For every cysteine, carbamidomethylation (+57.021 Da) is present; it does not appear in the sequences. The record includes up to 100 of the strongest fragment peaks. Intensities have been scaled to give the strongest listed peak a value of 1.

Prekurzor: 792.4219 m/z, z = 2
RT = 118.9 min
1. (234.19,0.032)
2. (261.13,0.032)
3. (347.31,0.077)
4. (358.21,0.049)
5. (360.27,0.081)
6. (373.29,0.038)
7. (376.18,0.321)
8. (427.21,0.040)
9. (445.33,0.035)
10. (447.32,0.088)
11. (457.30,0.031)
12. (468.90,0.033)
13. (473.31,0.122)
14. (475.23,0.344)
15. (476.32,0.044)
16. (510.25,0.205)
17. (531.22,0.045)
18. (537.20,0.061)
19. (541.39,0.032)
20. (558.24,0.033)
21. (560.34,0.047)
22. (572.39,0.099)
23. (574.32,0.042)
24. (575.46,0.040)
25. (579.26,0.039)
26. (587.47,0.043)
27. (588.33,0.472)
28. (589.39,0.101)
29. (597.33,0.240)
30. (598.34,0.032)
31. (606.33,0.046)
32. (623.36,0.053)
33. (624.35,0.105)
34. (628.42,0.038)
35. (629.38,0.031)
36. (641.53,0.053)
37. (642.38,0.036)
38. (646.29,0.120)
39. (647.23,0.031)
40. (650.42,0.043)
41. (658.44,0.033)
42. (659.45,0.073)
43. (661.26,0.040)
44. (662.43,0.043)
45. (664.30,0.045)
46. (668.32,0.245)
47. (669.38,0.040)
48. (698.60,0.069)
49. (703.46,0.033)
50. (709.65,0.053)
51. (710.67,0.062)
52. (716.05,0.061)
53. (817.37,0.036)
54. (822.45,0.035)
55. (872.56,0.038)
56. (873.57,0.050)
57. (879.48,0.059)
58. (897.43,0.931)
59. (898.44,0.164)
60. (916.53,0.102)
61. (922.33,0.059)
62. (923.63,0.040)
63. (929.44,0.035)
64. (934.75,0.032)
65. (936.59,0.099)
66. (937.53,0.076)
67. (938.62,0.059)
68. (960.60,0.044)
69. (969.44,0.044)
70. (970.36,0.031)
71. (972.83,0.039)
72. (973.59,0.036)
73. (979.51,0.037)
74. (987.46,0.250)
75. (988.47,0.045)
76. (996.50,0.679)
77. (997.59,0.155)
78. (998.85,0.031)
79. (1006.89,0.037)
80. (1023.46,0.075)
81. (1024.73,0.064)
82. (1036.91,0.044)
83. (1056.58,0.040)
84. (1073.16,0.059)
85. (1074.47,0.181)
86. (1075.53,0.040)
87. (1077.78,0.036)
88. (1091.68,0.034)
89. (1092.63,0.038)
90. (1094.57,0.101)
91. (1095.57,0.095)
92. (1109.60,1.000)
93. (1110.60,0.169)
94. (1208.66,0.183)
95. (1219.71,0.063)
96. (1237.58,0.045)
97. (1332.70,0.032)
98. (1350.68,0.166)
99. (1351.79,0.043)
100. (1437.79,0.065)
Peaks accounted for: 234.19 y2 +SK, 347.31 y3 +L, 510.25 y4 +Y, 597.33 y5 +S, 668.32 y6 +A, 897.43 y8 +TQ, 996.50 y9 +V, 1109.60 y10 +L, 1208.66 y11 +V, 376.18 b3 +DPY, 475.23 b4 +V, 588.33 b5 +L, 916.53 b8 +VTQ, 987.46 b9 +A, 1074.47 b10 +S, 1237.58 b11 +Y, 1350.68 b12 +L, 1437.79 b13 +S, 579.26 y5-H2O, 650.42 y6-H2O, 879.48 y8-H2O, 979.51 y9-NH3, 1091.68 y10-H2O, 1092.63 y10-NH3, 358.21 b3-H2O, 969.44 b9-H2O, 1056.58 b10-H2O, 1332.70 b12-H2O, 447.32 a4, 560.34 a5, 659.45 a6, 476.32 b4 13C, 589.39 b5 13C, 598.34 y5 13C, 970.36 b9-H2O 13C, 988.47 b9 13C, 997.59 y9 13C, 1075.53 b10 13C, 1110.60 y10 13C, 1351.79 b12 13C
Match: DPYVLVTQASYLSK
Probability: 99%
Other possibilities: -
Mods: none; Formula: C73H114N16O23; Precursor error: +3.1 ppm; Share of listed intensity explained: 68%; Cleavages seen: 10 of 13; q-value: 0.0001; Protein: Uncharacterized protein (B9G79_03775, A0A1Z3N5J8); Location: 477-490; Species: Bdellovibrio bacteriovorus; Neutral mass: 1582.829 Da; Order not shown by the fragments: D1-Y3, T7-Q8

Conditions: Protein digestion was performed with trypsin. Tandem mass spectra were obtained by CID. The fragment scans are low resolution (about ±0.5 m/z).